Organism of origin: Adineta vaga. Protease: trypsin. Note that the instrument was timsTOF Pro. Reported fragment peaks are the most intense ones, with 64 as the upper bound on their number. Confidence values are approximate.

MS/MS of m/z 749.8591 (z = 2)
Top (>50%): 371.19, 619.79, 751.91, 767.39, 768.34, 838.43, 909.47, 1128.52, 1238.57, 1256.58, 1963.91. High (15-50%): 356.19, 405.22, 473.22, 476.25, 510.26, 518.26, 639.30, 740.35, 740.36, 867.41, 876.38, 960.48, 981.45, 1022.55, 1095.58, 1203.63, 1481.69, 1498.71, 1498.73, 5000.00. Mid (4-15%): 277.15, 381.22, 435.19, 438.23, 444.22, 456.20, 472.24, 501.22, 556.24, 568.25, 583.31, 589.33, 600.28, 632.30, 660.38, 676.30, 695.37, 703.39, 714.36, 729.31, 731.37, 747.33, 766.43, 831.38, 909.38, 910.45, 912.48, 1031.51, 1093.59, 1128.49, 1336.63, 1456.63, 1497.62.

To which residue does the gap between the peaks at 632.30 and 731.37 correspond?
With a residue mass of 99.07, valine (V) matches the gap of 99.07.

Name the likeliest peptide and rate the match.
IEQFNVEEESFK (confident)

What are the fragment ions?
277.15  y(2)-NH3
371.19  b(3)
381.22  y(3)
510.26  y(4)
518.26  b(4)
619.79  y(10)-H2O(2+)
632.30  b(5)
639.30  y(5)
731.37  b(6)
768.34  y(6)
867.41  y(7)
981.45  y(8)
1128.52  y(9)
1238.57  y(10)-H2O
1256.58  y(10)
1498.71  precursor

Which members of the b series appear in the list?
b3, b4, b5 and b6.

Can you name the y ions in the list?
y3, y4, y5, y6, y7, y8, y9 and y10.

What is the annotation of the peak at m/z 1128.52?
The signal at m/z 1128.52 corresponds to y(9), namely the last 9 residues (FNVEEESFK), charge 1+.

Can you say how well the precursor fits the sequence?
We calculate m/z 749.8566, so the error is +3.3 ppm.